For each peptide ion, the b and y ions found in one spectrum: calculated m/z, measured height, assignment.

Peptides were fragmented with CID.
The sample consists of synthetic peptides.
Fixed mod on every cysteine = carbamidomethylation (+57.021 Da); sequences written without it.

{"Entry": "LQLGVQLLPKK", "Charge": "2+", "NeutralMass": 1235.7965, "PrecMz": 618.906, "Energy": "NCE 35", "mz": [995.661, 882.577, 372.261, 865.551, 242.150, 498.334, 726.487, 485.345, 752.466, 355.234, 562.364, 598.429, 511.324, 825.556, 275.208, 639.382, 1090.698, 299.718, 412.255, 545.853], "abundance": [1000, 660, 640, 390, 370, 260, 260, 230, 160, 130, 130, 120, 110, 110, 30, 30, 30, 20, 20, 10], "ion": ["y9", "y8", "y3", "b8", "b2", "y9(2+)", "y6", "y4", "b7", "b3", "y10(2+)", "y5", "b5", "y7", "y2", "b6", "b10", "y5(2+)", "b4", "b10(2+)"]}

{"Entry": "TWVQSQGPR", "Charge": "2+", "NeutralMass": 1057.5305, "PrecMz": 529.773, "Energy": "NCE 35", "mz": [771.411, 288.134, 672.342, 544.284, 329.193, 387.203, 457.252, 515.261, 730.352, 602.293, 386.209, 272.172, 479.249, 787.373, 175.119, 272.646], "abundance": [1000, 660, 460, 280, 240, 170, 120, 100, 90, 70, 60, 40, 40, 30, 10, 10], "ion": ["y7", "b2", "y6", "y5", "y3", "b3", "y4", "b4", "b6", "b5", "y7(2+)", "y2", "y8(2+)", "b7", "y1", "y5(2+)"]}

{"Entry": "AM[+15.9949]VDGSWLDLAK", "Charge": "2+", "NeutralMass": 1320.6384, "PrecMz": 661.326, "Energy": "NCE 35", "mz": [1103.573, 1004.505, 1104.503, 889.478, 446.261, 559.345, 745.424, 219.080, 1175.540, 318.148, 625.808, 433.175, 832.456, 876.392, 991.419, 331.234, 577.229, 763.308, 218.150, 416.732, 490.197, 502.756, 445.243], "abundance": [1000, 630, 380, 350, 230, 230, 210, 190, 130, 120, 120, 110, 110, 110, 80, 70, 70, 60, 50, 20, 20, 20, 10], "ion": ["y10", "y9", "b10", "y8", "y4", "y5", "y6", "b2", "b11", "b3", "y11(2+)", "b4", "y7", "b8", "b9", "y3", "b6", "b7", "y2", "y7(2+)", "b5", "y9(2+)", "y8(2+)"]}

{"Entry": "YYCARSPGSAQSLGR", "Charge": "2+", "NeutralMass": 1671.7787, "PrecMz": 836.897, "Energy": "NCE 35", "mz": [872.458, 959.490, 714.303, 801.335, 1241.537, 1498.674, 487.165, 775.406, 593.818, 1113.478, 631.352, 432.257, 558.202, 673.833, 1042.441, 1441.653, 327.134, 718.384, 755.365, 955.409, 1328.569, 560.315, 621.272, 345.224, 664.788, 898.388, 557.243, 721.330, 749.841, 1115.592, 388.206, 436.733, 449.697, 521.724], "abundance": [1000, 870, 410, 310, 190, 170, 150, 140, 130, 120, 90, 80, 80, 80, 80, 70, 60, 60, 60, 60, 60, 50, 50, 30, 30, 30, 20, 20, 20, 20, 10, 10, 10, 10], "ion": ["y9", "y10", "b5", "b6", "b11", "b14", "b3", "y8", "y12(2+)", "b10", "y6", "y4", "b4", "y13(2+)", "b9", "b13", "b2", "y7", "y14(2+)", "b8", "b12", "y5", "b11(2+)", "y3", "b12(2+)", "b7", "b10(2+)", "b13(2+)", "b14(2+)", "y11", "y8(2+)", "y9(2+)", "b7(2+)", "b9(2+)"]}

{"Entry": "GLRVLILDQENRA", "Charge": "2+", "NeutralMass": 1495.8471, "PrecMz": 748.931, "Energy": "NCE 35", "mz": [880.561, 617.300, 704.407, 732.327, 1137.663, 360.199, 845.411, 652.450, 765.535, 663.878, 958.495, 1071.579, 1170.648, 327.214, 539.366, 720.420, 626.356, 426.282, 1008.620, 383.271, 423.209, 489.242, 536.293, 1251.706, 569.335], "abundance": [1000, 800, 550, 220, 180, 130, 120, 80, 80, 70, 70, 70, 70, 50, 50, 50, 40, 30, 30, 20, 20, 20, 20, 20, 10], "ion": ["b8", "y5", "b12(2+)", "y6", "b10", "y3", "y7", "b6", "b7", "y11(2+)", "y8", "y9", "y10", "b3", "b5", "y12(2+)", "b11(2+)", "b4", "b9", "b7(2+)", "y7(2+)", "y4", "y9(2+)", "b11", "b10(2+)"]}

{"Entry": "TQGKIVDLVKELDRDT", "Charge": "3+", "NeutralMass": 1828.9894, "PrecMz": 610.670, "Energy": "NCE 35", "mz": [800.949, 544.801, 748.347, 708.391, 742.409, 855.493, 876.442, 720.409, 438.725, 954.562, 619.305, 602.314, 391.194, 772.438, 506.221, 528.314, 651.849, 230.114, 488.259, 314.195, 541.832, 627.382, 798.459, 975.511, 415.230, 428.250, 1088.595, 287.135, 371.708, 662.895, 1203.622, 1211.699], "abundance": [1000, 360, 300, 260, 160, 160, 160, 140, 130, 130, 120, 110, 100, 100, 80, 80, 80, 60, 50, 40, 40, 40, 30, 30, 20, 20, 20, 10, 10, 10, 10, 10], "ion": ["y14(2+)", "y9(2+)", "y6", "y12(2+)", "b7", "b8", "y7", "b13(2+)", "y7(2+)", "b9", "y5", "y10(2+)", "y3", "y13(2+)", "y4", "b5", "y11(2+)", "b2", "y8(2+)", "b6(2+)", "b10(2+)", "b6", "b14(2+)", "y8", "b4", "b8(2+)", "y9", "b3", "b7(2+)", "b12(2+)", "y10", "b11"]}

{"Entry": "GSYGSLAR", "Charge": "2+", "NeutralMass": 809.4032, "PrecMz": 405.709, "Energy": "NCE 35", "mz": [333.682, 503.294, 666.357, 308.124, 446.272, 359.240, 365.146, 246.156, 145.061, 452.178, 175.119, 377.198, 565.262, 636.299], "abundance": [1000, 718, 359, 231, 205, 179, 154, 128, 103, 77, 51, 51, 51, 26], "ion": ["y6(2+)", "y5", "y6", "b3", "y4", "y3", "b4", "y2", "b2", "b5", "y1", "y7(2+)", "b6", "b7"]}

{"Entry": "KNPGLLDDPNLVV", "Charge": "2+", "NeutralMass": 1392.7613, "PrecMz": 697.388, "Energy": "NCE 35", "mz": [638.848, 589.314, 1177.621, 1151.631, 853.441, 541.334, 884.472, 510.303, 623.388, 738.414, 656.361, 532.772, 771.388, 1064.537, 950.494, 997.556, 217.155, 243.145, 397.219, 475.751], "abundance": [1000, 320, 170, 160, 150, 120, 110, 100, 90, 70, 50, 40, 40, 30, 20, 20, 10, 10, 10, 10], "ion": ["b12(2+)", "b11(2+)", "b11", "y11", "b8", "y5", "y8", "b5", "b6", "b7", "y6", "b10(2+)", "y7", "b10", "b9", "y9", "y2", "b2", "b4", "b9(2+)"]}

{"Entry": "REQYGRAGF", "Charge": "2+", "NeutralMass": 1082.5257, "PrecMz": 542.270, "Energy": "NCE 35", "mz": [459.731, 223.108, 861.433, 918.454, 450.246, 166.086, 431.220, 395.701, 286.151, 798.389, 414.210, 927.432, 577.273, 634.294, 670.331], "abundance": [1000, 818, 697, 348, 318, 303, 136, 106, 76, 61, 30, 30, 15, 15, 15], "ion": ["b8(2+)", "y2", "b7", "b8", "y4", "y1", "b7(2+)", "b6(2+)", "b2", "y7", "b3", "y8", "b4", "b5", "y6"]}

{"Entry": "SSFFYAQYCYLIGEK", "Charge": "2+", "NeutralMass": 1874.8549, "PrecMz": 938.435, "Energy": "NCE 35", "mz": [1244.598, 1045.502, 1173.561, 882.439, 1543.693, 1407.661, 333.177, 777.869, 722.408, 994.430, 851.403, 831.367, 1430.609, 703.309, 446.261, 632.271, 559.345, 1729.757, 1154.461, 1554.730, 469.208, 1317.525, 704.334, 587.284, 1600.714, 322.140, 894.919, 276.155], "abundance": [1000, 790, 620, 550, 480, 400, 310, 260, 230, 230, 210, 200, 170, 160, 150, 150, 130, 110, 100, 90, 70, 70, 50, 40, 40, 30, 30, 10], "ion": ["y10", "y8", "y9", "y7", "b12", "y11", "y3", "y12(2+)", "y6", "b8", "y13(2+)", "b7", "b11", "b6", "y4", "b5", "y5", "b14", "b9", "y12", "b4", "b10", "y11(2+)", "y9(2+)", "b13", "b3", "y14(2+)", "y2"]}